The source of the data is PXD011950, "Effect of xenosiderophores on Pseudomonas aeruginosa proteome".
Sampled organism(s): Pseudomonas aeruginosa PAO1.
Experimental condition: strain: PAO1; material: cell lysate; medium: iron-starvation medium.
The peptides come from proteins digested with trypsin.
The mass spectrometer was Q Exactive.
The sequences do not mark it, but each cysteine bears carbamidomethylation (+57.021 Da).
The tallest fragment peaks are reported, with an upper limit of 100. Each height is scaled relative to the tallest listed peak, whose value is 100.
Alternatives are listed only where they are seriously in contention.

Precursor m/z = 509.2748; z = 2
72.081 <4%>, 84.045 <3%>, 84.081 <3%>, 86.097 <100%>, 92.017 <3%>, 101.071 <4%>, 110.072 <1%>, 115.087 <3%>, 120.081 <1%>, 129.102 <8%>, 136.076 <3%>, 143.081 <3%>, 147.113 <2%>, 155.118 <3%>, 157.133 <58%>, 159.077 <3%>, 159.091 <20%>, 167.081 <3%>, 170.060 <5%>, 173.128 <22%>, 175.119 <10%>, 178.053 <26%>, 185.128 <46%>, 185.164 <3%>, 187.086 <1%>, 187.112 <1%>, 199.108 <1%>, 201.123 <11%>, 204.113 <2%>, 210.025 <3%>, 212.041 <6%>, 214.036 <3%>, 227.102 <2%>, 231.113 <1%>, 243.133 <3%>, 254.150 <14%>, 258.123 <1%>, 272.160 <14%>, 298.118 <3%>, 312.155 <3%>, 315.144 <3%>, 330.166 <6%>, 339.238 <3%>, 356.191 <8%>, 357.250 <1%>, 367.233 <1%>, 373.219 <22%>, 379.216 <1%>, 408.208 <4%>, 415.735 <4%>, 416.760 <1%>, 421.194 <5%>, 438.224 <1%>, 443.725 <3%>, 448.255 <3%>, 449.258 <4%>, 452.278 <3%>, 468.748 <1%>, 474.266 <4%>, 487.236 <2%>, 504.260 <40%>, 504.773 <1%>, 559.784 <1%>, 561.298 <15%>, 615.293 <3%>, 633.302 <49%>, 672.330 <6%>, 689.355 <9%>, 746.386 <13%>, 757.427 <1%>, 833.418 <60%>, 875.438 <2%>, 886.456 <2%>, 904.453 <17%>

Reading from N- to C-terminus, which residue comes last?
It is arginine (R).

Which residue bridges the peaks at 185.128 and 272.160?
gap=87.032; residue=serine (S); residue mass=87.032

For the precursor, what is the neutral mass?
By the relation M = (m/z − 1.00728) × 2, M is 1016.535 Da.

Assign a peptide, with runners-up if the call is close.
LASLEMPTR - firm

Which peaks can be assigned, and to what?
imm. L/I at 86.097, y(7) at 833.418, a(2) at 157.133, y(5) at 633.302, b(2) at 185.128, y(4) at 504.260, y(3) at 373.219, internal-SL-CO at 173.128, y(8) at 904.453, b(3) at 272.160, b(3)-H2O at 254.150, y(6) at 746.386, internal-SL at 201.123, y(1) at 175.119, y(3)-NH3 at 356.191, internal-SLE at 330.166, y(7)-H2O++ at 408.208, y(5)-H2O at 615.293, y(8)-H2O++ at 443.725, imm. E-H2O at 84.045, internal-SLE-H2O at 312.155, internal-AS at 159.077, internal-LE at 243.133, y(4)-NH3 at 487.236, b(4)-H2O at 367.233, internal-PT at 199.108
Probable co-eluting peptide: AAWQSALDR, charge 2, m/z 509.26; its peaks: b(2) at 143.081, y(4) at 474.266, y(5) at 561.298, y(6) at 689.355, y(7) at 875.438